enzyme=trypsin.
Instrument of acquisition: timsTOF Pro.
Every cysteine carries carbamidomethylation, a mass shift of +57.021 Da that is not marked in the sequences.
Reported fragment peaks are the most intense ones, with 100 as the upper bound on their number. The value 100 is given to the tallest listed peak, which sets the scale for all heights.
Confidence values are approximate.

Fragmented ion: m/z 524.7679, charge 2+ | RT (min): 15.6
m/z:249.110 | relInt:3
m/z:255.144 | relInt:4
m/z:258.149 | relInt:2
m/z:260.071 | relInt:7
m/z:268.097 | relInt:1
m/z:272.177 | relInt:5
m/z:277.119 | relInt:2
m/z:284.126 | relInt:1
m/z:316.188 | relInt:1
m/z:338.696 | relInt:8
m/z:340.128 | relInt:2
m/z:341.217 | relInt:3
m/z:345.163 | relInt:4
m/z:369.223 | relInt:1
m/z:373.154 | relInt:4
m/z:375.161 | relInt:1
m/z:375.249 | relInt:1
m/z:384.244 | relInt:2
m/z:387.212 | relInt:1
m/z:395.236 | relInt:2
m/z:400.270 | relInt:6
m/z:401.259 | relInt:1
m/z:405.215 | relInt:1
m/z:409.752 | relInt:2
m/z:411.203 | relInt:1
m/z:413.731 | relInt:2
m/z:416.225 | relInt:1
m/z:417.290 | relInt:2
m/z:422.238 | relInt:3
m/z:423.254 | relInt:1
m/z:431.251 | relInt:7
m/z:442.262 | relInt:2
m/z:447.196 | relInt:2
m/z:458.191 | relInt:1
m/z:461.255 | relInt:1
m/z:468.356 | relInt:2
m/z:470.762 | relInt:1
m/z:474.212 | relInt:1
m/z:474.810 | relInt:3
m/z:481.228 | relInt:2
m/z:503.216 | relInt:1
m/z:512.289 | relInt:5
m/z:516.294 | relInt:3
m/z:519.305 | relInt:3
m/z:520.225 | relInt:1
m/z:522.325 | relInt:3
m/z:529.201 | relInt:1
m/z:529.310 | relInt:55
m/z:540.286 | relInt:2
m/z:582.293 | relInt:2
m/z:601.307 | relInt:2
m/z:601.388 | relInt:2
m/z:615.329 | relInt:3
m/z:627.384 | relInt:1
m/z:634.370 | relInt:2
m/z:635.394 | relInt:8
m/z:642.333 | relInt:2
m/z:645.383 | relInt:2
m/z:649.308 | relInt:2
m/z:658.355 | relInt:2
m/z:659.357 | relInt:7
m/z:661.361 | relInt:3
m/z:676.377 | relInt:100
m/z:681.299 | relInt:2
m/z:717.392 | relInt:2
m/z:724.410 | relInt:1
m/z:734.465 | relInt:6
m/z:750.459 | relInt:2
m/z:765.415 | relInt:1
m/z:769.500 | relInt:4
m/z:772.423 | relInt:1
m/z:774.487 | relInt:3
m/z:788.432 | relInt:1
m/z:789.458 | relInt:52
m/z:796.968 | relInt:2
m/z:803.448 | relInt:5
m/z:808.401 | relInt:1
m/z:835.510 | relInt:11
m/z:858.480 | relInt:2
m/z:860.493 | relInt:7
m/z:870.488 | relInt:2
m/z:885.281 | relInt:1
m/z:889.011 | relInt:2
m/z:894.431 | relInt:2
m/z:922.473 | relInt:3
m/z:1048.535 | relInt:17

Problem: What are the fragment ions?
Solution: y_2 +PR at 272.177, y_3 +K at 400.270, y_4 +E at 529.310, y_5 +F at 676.377, y_5++ at 338.696, y_6 +L at 789.458, y_6++ at 395.236, y_7 +A at 860.493, b_2 +(fo)-CA at 260.071, b_3 +L at 373.154, b_4 +F at 520.225, y_2-NH3 at 255.144, y_4-NH3 at 512.289, y_5-H2O at 658.355, y_5-NH3 at 659.357, y_6-NH3 at 772.423, y_7-NH3++ at 422.238, a_3 at 345.163, precursor at 1048.535, FE internal at 277.119, FEK internal at 405.215

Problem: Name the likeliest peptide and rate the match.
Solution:
1. (fo)-CALFEKPR | 90%

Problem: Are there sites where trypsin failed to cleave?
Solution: Missed sites: 0.

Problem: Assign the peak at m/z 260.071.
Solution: Identity of m/z 260.071: b_2 - the first 2 residues (CA), charge 1+.

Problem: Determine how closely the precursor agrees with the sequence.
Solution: Error +3.9 ppm vs. calculated m/z 524.7659.

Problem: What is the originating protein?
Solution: Unconventional myosin-Va (Myo5a, Q99104), residues 535 to 542.